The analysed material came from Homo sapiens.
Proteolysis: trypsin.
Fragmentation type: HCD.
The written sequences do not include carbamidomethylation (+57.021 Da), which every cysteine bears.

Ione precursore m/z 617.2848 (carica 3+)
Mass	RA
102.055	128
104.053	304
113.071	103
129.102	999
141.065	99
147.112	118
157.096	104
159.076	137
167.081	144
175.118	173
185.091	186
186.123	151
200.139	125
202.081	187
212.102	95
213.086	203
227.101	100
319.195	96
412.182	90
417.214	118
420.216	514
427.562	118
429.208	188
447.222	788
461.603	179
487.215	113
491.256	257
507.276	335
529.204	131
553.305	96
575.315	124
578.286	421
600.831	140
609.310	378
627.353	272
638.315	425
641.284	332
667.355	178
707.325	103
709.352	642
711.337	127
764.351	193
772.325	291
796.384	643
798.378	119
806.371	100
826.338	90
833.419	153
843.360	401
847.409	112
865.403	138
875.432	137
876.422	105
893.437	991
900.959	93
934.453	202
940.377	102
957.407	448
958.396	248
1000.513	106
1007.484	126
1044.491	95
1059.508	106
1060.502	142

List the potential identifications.
GKENPDMANPSAMSTTAK (0.99)

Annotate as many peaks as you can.
y1-H2O at 129.102; y9 at 893.437; y9^2 at 447.222; y8 at 796.384; y7 at 709.352; b9 at 957.407; y6 at 638.315; b8 at 843.360; y5 at 507.276; b6 at 641.284; immonium M at 104.053; b7 at 772.325; internal-PD at 213.086; b4 at 429.208; internal-PS at 185.091; b2 at 186.123; internal-PS-H2O at 167.081; y11-H2O at 1060.502; y9-H2O at 875.432; internal-SA at 159.076; internal-PDMAN at 529.204; immonium E at 102.055; y10 at 1007.484; y2-H2O at 200.139; y1 at 147.112; internal-PS-CO at 157.096; b9-NH3 at 940.377; internal-SA-H2O at 141.065; y3 at 319.195; internal-NP at 212.102; b4-NH3 at 412.182; b8-NH3 at 826.338

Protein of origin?
Sterile alpha motif domain-containing protein 9 (SAMD9, Q5K651), residues 116 to 133.

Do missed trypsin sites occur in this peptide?
The count is 1, after K2.

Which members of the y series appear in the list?
y1, y3, y5, y6, y7, y8, y9 and y10.

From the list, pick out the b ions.
b2, b4, b6, b7, b8 and b9.